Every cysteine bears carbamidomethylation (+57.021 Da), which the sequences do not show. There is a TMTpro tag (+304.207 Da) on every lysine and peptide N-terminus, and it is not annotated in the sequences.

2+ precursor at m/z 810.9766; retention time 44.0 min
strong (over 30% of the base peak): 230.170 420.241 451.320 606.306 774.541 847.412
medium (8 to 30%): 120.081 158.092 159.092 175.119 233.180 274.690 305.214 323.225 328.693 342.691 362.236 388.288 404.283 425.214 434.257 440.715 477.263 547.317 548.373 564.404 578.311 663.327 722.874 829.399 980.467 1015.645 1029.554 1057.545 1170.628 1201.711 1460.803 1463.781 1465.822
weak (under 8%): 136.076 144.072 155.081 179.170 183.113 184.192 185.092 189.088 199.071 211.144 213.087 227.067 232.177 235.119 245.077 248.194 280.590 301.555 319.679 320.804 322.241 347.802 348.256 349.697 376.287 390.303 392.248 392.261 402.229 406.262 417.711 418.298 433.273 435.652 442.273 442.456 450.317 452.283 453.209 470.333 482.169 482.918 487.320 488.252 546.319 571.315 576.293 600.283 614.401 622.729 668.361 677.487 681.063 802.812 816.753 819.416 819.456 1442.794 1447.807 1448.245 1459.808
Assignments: 155.08 is internal GP; 185.09 is internal PS; 211.14 is internal PL; 305.21 is tag ion; 392.25 is a1; 420.24 is b1; 451.32 is y1; 477.26 is b2; 564.40 is y2; 578.31 is a3; 606.31 is b3; 663.33 is b4; 677.49 is y3; 774.54 is y4; 819.42 is a6; 829.40 is b6-H2O; 847.41 is b6; 1015.65 is y7; 1029.55 is a8; 1057.55 is b8; 1170.63 is b9; 1201.71 is y9
Likeliest peptide: DGEGPSPLLK
Conf.: 99%
PTMs: only the fixed ones; Explained intensity: 46%; Bonds covered: 8 of 9; Taxon: Rattus norvegicus; Order not shown by the fragments: P5-S6

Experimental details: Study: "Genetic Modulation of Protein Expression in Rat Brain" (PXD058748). This one is from Rattus norvegicus. Sample details: material: whole brain. The digestion used trypsin. Instrument: Orbitrap Fusion (fragmentation by HCD).